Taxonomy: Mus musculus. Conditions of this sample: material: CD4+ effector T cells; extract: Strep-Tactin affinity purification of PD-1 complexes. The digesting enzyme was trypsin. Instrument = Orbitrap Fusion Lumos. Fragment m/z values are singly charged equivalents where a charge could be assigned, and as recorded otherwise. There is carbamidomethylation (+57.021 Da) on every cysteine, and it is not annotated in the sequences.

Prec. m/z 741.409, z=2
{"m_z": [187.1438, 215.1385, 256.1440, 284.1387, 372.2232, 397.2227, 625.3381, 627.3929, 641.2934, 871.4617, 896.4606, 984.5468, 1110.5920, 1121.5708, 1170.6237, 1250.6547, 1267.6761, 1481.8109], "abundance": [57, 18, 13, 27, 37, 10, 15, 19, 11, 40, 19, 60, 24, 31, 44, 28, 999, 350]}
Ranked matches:
#1 TIPWLEDRVPQK - 99%
Monoisotopic mass: 1480.8038 Da | Explained intensity: 97% | Cleavages seen: 6 of 11 | From protein: Alpha-actinin-4 (Actn4, P57780) | Residues: 313-324 | Taxon: Mus musculus | Neutral mass: 1480.803 Da | Residues the ladder does not order: T1-I2, E6-D7, R8-V9, P10-K12
Identified fragments: 372.2232 = y3; 627.3929 = y5; 871.4617 = y7; 984.5468 = y8; 1170.6237 = y9; 1267.6761 = y10; 215.1385 = b2; 1110.5920 = b9; 1250.6547 = y10-NH3; 625.3381 = y10-H2O++; 187.1438 = a2; 1481.8109 = precursor; 256.1440 = internal PW-CO; 284.1387 = internal PW; 397.2227 = internal IPW; 641.2934 = internal PWLED